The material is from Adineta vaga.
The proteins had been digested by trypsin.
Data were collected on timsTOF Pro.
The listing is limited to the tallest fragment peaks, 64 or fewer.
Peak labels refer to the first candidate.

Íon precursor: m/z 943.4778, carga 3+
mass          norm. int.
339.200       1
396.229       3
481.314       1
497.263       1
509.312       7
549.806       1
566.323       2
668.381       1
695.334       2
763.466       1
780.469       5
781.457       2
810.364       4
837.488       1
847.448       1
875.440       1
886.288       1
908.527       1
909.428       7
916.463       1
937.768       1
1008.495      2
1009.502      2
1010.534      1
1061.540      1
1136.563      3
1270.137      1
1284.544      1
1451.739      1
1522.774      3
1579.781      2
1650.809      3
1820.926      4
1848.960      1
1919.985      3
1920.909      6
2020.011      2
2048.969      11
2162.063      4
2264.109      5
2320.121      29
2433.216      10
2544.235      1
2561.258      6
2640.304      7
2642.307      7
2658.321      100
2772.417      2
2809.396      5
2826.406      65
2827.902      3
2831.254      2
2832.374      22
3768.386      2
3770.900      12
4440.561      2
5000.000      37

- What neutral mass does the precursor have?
  Computed: 2827.412 Da. Method: (m/z − 1.00728) × 3.

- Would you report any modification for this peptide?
  Modifications to report: none.

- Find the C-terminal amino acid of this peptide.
  It is arginine (R).

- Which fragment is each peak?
  b4 396.229
a5 481.314
b5 509.312
b6 566.323
y5 695.334
b8 780.469
y6 810.364
b9 837.488
y14++ 875.440
b10 908.527
y7 909.428
y8 1008.495
y8 iso1 1009.502
y9 1136.563
b24++ 1270.137
b16 1579.781
b18 1820.926
b19 1919.985
y16 1920.909
y18 2048.969
y19 2162.063
y21 2320.121
y22 2433.216
y23-NH3 2544.235
y23 2561.258
y24-H2O 2640.304
y24 2658.321

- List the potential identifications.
  GLPQLGTLGAGNHYAEIQVVDEIYDR, probability 99%

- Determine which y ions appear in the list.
  y5, y6, y7, y8, y9, y14, y16, y18, y19, y21, y22, y23 and y24.